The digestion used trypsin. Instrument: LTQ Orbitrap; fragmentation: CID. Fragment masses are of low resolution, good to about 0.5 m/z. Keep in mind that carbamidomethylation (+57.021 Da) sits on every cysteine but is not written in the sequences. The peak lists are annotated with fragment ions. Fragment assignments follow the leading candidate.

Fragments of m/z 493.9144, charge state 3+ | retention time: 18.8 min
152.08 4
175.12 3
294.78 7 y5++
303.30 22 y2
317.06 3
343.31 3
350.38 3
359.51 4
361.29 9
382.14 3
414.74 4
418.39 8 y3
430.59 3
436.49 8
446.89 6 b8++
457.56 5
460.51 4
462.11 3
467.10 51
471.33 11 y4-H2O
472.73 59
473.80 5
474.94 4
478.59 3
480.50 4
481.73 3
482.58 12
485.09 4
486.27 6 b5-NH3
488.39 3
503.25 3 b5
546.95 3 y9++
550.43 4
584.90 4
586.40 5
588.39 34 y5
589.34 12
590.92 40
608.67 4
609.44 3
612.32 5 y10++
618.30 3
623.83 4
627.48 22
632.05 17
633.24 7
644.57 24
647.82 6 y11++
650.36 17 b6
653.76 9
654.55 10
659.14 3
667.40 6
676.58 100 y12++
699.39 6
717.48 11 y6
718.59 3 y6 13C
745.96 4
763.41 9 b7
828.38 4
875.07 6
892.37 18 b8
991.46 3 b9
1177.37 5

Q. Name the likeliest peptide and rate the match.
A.
* KGAMDM(+15.99)LEVADRK | very likely
* KGAM(+15.99)DMLEVADRK | long shot
The fragments leave the site open.

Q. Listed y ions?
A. y2, y3, y5, y6, y9, y10, y11 and y12.